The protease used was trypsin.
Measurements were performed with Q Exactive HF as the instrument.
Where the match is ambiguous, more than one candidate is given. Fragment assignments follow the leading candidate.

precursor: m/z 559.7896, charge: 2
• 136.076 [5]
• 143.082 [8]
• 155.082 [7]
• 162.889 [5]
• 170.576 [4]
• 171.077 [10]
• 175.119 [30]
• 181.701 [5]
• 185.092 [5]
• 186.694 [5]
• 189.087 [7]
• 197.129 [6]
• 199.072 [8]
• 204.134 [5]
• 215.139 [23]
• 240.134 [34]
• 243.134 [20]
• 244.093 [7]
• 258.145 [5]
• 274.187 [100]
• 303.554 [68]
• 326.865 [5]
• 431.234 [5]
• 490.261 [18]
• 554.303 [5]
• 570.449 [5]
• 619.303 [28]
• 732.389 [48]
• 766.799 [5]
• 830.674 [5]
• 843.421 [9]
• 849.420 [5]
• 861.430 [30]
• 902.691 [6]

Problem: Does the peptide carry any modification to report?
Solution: Yes. The peptide carries the following: deamidation on Q6.

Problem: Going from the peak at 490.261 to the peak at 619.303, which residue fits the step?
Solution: The step is 129.042; glutamine (Q) with deamidation has residue mass 129.043 and matches it.

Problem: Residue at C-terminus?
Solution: Residue: arginine (R).

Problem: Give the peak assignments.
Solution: [(175.119, "y1 +R"), (274.187, "y2 +V"), (490.261, "y4 +TD"), (619.303, "y5 +Q(deam)"), (732.389, "y6 +L"), (861.430, "y7 +E"), (258.145, "b3 +GSL"), (843.421, "y7-H2O"), (240.134, "b3-H2O"), (215.139, "internal LE-CO"), (243.134, "internal LE")]

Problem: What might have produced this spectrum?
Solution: GSLELQ(deam)TDVR
Assignment confidence: very high

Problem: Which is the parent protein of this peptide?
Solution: BPI fold containing family A member 2 (BPIFA2, F7DU87), residues 148 to 157; number of other genes with the same peptide: 1.

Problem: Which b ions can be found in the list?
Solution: b3.

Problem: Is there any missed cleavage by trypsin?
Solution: No missed sites.

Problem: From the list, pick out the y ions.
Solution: y1, y2, y4, y5, y6 and y7.